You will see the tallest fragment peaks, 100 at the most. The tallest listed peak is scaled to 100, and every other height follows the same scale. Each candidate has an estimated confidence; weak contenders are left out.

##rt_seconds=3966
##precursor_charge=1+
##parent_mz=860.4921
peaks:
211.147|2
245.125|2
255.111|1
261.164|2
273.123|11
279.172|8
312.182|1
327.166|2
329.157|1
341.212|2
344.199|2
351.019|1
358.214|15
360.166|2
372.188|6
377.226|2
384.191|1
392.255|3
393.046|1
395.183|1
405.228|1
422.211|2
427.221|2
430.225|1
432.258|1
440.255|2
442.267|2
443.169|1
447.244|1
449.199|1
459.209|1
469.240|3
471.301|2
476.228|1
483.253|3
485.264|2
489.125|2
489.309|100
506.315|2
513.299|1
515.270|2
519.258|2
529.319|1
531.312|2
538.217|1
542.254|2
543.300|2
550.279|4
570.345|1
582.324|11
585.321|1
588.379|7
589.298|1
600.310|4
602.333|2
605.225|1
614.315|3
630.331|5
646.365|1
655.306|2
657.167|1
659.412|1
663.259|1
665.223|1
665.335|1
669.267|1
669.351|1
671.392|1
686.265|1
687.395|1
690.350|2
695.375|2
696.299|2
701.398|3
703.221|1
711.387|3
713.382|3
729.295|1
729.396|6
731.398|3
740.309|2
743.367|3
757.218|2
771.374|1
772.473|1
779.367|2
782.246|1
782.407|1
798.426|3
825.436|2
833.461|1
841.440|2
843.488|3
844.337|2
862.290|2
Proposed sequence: SNAVPLFL
Match confidence: 0.99
Other candidates: -
Formula: C41H65N9O11
Theoretical neutral mass: 859.4804 Da
Error: +5.2 ppm
Share of listed intensity explained: 58%
Bonds covered: 6 of 7
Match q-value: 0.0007
Residues the ladder does not order: S1-N2
Ion assignments: 211.147 internal-PL, 245.125 a3, 261.164 y2-H2O, 273.123 b3, 279.172 y2, 344.199 a4, 358.214 internal-PLF, 372.188 b4, 392.255 y3, 469.240 b5, 471.301 y4-H2O, 489.309 y4, 582.324 b6, 588.379 y5, 659.412 y6, 701.398 a7, 711.387 b7-H2O, 729.396 b7

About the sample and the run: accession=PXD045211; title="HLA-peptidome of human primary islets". This one is from Homo sapiens. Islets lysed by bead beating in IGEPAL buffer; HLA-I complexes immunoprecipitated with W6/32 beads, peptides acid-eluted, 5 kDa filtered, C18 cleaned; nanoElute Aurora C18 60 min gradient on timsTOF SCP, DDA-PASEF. No protease digestion was performed before the peptides were measured. Measured on timsTOF SCP.